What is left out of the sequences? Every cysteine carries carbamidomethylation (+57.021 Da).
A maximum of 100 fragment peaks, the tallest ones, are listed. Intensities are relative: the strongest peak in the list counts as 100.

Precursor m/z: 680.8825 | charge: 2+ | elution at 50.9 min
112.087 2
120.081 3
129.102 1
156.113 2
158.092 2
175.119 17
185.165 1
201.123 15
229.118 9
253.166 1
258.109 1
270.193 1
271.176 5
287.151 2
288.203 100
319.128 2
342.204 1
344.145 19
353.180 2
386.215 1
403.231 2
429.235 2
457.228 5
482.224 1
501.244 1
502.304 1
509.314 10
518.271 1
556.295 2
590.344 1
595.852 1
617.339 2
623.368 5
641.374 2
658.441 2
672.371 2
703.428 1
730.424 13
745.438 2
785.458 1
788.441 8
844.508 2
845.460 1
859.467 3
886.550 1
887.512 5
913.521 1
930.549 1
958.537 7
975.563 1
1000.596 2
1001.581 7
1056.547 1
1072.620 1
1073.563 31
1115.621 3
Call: DLDLVFRVDLR
Certainty: 99%
Alternative assignments: none found
Modifications: none | Chemical formula: C61H101N17O18 | Explained intensity: 82% | Bonds covered: 9 of 10 | Precursor neutral mass: 1359.750 Da | Residues the ladder does not order: F6-R7
Fragment annotation: 175.119 y1, 288.203 y2, 403.231 y3, 509.314 y8^2, 623.368 y10^2, 229.118 b2, 344.145 b3, 457.228 b4, 556.295 b5, 859.467 b7, 958.537 b8, 1073.563 b9, 158.092 y1-NH3, 270.193 y2-H2O, 271.176 y2-NH3, 641.374 y5-NH3, 788.441 y6-NH3, 887.512 y7-NH3, 1000.596 y8-NH3, 1115.621 y9-NH3, 201.123 a2, 429.235 a4, 672.371 prec-NH3^2, 342.204 internal LDL, 518.271 internal FRVD, 112.087 R-NH3 immonium, 120.081 F immonium

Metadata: Sample details: run type: standard. The peptide ions were fragmented by HCD. No biological sample was used; the peptides were synthesised.